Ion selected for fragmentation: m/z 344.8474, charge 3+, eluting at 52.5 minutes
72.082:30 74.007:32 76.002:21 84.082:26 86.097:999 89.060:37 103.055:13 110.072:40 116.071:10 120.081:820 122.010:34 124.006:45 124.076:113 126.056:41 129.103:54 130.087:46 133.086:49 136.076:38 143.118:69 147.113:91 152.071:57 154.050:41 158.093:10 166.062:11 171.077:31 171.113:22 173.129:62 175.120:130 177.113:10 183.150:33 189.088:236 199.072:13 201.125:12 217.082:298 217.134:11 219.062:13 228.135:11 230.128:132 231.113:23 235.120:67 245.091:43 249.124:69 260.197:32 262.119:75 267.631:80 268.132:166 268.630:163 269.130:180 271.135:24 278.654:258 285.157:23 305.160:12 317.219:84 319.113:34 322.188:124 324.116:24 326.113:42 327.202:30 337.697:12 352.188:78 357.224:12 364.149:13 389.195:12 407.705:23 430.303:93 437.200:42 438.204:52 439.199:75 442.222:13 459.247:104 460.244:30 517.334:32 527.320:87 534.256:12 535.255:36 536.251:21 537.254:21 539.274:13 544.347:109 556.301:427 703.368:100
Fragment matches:
mz,ion
86.097,imm L/I
110.072,imm H
120.081,imm F
158.093,y1-NH3
173.129,a2
175.120,y1
189.088,int. SE-CO
199.072,int. SE-H2O
201.125,b2
217.082,int. SE
230.128,y3++
235.120,int. PH
278.654,y4++
305.160,y2-NH3
322.188,y2
352.188,y5++
364.149,int. SEF
407.705,y6-H2O++
442.222,y3-NH3
459.247,y3
539.274,y4-NH3
556.301,y4
703.368,y5
Sequence: LSEFPHFR
Match probability: 0.99
Other contenders: none in contention
Calculated mass: 1031.5189 Da
Mass error: +1.5 ppm
Source protein: CASP8-associated protein 2 (CASP8AP2, Q9UKL3)
Protein positions: 140-147
Neutral mass: 1031.520 Da

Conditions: The sample was sourced from Homo sapiens. Conditions of this sample: treatment: SP1 motif DNA; method: label-free; digestion: trypsin and LysC. Digest: trypsin. The method of fragmentation was HCD.